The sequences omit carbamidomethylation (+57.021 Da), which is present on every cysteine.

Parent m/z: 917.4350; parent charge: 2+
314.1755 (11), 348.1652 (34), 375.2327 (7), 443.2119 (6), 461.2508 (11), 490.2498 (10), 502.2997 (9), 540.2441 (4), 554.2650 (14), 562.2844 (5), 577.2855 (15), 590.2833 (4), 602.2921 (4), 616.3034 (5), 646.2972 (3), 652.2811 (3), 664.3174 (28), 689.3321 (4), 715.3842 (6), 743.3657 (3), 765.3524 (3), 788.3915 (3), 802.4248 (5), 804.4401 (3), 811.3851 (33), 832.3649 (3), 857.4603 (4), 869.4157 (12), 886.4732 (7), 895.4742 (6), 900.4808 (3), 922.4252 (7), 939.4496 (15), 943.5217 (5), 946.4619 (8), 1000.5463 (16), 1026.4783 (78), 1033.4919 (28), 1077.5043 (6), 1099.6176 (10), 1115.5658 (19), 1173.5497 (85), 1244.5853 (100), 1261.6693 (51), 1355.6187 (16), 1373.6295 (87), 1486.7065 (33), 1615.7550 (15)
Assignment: FAELEAFSQFSSDLDK, 99%
Modifications: none | Molecular formula: C83H120N18O29 | Calculated mass: 1832.8469 Da | Precursor error: +4.7 ppm | Explained intensity: 63% | Backbone bonds with an ion: 11 of 15 | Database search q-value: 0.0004 | From protein: ATP synthase subunit alpha, chloroplastic (atpA, P56757) | Species: Arabidopsis thaliana | Peptide ends: one end was not made by the enzyme
Fragment matches: 490.2498 -> y4; 577.2855 -> y5; 664.3174 -> y6; 811.3851 -> y7; 939.4496 -> y8; 1026.4783 -> y9; 1173.5497 -> y10; 1244.5853 -> y11; 1373.6295 -> y12; 1486.7065 -> y13; 1615.7550 -> y14; 590.2833 -> b5; 922.4252 -> y8-NH3; 1355.6187 -> y12-H2O; 443.2119 -> internal AELE

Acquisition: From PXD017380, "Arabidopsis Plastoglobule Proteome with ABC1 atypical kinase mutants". The sample analysed here came from Arabidopsis thaliana. Sample conditions: strain: Col-0; time: 2.5 weeks growth; medium: soil, 16 hour photoperiod. The proteins had been digested by trypsin. Source instrument: Q Exactive.